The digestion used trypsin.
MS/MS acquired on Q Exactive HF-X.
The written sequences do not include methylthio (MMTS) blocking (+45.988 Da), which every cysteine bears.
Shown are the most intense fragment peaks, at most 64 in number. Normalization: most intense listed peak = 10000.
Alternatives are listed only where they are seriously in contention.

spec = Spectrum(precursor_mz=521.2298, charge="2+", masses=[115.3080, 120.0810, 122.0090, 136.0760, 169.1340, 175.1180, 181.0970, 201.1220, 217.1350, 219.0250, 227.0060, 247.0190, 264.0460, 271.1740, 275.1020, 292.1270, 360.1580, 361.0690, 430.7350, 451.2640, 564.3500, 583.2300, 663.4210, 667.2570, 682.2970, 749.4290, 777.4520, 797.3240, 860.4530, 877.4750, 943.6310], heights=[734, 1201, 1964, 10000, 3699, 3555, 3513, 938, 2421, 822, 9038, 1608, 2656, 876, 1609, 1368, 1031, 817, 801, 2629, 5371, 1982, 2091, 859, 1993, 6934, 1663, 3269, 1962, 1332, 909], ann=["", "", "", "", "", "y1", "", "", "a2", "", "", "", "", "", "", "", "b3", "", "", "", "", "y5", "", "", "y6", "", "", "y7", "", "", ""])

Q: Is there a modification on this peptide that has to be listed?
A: Modifications to report: none.

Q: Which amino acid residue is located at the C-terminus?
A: R = arginine.

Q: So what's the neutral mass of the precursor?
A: M = (m/z − 1.00728) × 2 = 1040.445 Da.

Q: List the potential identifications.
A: LMDVCATSR
Conf.: confident, 99%

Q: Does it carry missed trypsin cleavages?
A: There are none.

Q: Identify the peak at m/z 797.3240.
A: m/z 797.3240 is y7: the last 7 residues (DVCATSR), charge 1+.